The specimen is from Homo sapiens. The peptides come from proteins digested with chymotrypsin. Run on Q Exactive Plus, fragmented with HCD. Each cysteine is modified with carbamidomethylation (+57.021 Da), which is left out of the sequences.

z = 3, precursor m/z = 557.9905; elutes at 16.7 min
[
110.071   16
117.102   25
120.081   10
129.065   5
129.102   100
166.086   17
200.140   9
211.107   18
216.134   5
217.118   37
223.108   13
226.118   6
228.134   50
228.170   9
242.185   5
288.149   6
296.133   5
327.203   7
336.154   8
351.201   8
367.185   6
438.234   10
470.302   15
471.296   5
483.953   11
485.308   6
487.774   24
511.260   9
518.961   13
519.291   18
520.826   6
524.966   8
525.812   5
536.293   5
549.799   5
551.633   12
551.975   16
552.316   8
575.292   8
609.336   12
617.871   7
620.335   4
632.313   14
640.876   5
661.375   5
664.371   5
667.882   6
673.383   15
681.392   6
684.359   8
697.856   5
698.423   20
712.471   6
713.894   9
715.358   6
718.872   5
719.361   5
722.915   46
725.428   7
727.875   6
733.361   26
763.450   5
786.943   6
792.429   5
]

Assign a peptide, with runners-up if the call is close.
VQVKKDLKTGHSKGF
Certainty: confident

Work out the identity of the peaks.
mz,ion
110.071,immonium H
120.081,immonium F
166.086,y1
200.140,a2
211.107,b2-17
216.134,internal SK
223.108,y2
228.134,b2
228.170,internal VK
242.185,internal LK
288.149,y5^2
296.133,internal TGH
327.203,b3
351.201,y3
367.185,y7^2
438.234,y4
470.302,b8^2
485.308,internal KKDL
487.774,y9^2
520.826,b9^2
524.966,y14^3
552.316,prec-17^3
575.292,y5
609.336,y11^2
617.871,b11^2
632.313,y6
661.375,b12^2
664.371,y12-18^2
673.383,y12^2
681.392,b6-17
698.423,b6
715.358,y7-18
722.915,y13^2
725.428,b13^2
733.361,y7
786.943,y14^2